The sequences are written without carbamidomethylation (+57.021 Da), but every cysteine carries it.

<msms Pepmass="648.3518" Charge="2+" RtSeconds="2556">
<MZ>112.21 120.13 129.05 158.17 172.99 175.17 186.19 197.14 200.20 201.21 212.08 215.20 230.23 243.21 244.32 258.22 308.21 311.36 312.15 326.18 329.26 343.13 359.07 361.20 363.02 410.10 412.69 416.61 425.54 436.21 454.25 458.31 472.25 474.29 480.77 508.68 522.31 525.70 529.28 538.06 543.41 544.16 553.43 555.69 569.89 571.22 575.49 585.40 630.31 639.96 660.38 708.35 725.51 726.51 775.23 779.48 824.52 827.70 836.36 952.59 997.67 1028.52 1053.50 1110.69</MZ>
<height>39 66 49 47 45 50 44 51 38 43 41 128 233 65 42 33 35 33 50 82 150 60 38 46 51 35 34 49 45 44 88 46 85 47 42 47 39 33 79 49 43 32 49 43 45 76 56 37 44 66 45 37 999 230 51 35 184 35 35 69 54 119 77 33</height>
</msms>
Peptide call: EITQVPVAEGPR (99%)
Modifications: none
Formula: C56H94N16O19
Monoisotopic mass: 1294.6881 Da
Error: +0.7 ppm
Bond coverage: 8 of 11
Precursor neutral mass: 1294.689 Da
Residues the ladder does not order: E1-I2, P6-V7, G10-P11
Peak identities:
- 175.17: y1
- 329.26: y3
- 458.31: y4
- 529.28: y5
- 725.51: y7
- 824.52: y8
- 952.59: y9
- 243.21: b2
- 472.25: b4
- 158.17: y1-NH3
- 326.18: b3-H2O
- 454.25: b4-H2O
- 553.43: b5-H2O
- 215.20: a2
- 543.41: a5
- 726.51: y7 13C

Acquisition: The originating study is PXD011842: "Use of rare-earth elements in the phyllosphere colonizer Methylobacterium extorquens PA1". The sample is from Methylorubrum extorquens PA1. Sample details: strain: PA1; material: bacterial cells. The protease here was trypsin. Instrument: Orbitrap Fusion; fragmentation: HCD. Low-resolution MS/MS; allow 0.5 m/z on fragment masses.